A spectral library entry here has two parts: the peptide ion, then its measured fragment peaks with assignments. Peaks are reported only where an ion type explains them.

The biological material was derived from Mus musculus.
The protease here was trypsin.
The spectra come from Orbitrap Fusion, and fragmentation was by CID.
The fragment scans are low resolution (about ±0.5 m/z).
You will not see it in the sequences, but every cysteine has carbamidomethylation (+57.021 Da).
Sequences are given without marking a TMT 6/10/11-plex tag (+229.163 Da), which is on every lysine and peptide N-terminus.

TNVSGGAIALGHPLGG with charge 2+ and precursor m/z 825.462
343.3 287 y4
445.4 47 b2
462.3 63 y5-18
537.4 141 y6
544.5 81 b3
631.5 107 b4
650.5 49 y7
654.5 999 b12^2
703.1 130 b13^2
721.5 332 y8
745.6 249 b6
759.5 702 b14^2
788.1 393 b15^2
816.7 550 prec-18^2
834.7 54 y9
929.7 415 b8
1000.6 438 b9
1019.7 51 y12
1096.7 70 b10-17
1106.8 150 y13
1113.8 686 b10
1153.7 222 b11-17
1154.6 57 b11-17 iso1
1170.7 905 b11
1279.9 116 a12
1307.9 799 b12
1308.9 83 b12 iso1
1319.8 60 y15
Match probability: 0.99

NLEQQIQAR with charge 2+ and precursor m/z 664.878
316.3 156 a1
344.3 500 b1
374.4 118 y3
429.4 245 a2
457.4 338 b2
470.6 60 y4-17
487.5 104 y4
558.5 92 a3
586.5 999 b3
598.5 81 y5-17
615.5 215 y5
714.6 388 b4
726.5 121 y6-17
743.5 886 y6
814.7 112 a5
842.6 983 b5
843.5 119 b5 iso1
854.6 101 y7-18
872.6 410 y7
955.7 629 b6
985.7 708 y8
986.6 151 y8 iso1
1066.7 98 b7-17
1083.7 563 b7
1154.8 366 b8
Match probability: 0.99

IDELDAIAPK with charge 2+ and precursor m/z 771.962
376.4 217 y1
458.5 417 b2
473.5 999 y2
474.3 55 y2 iso1
526.5 50 y3-18
544.5 472 y3
587.3 191 b3
657.5 126 y4
700.6 102 b4
728.6 766 y5
763.0 223 prec-18^2
815.5 816 b5
816.5 68 b5 iso1
843.7 206 y6
886.6 351 b6
887.4 63 b6 iso1
956.7 184 y7
999.7 600 b7
1000.7 54 b7 iso1
1042.7 48 a8
1070.7 852 b8
1085.7 320 y8
1200.9 81 y9
Match probability: 0.99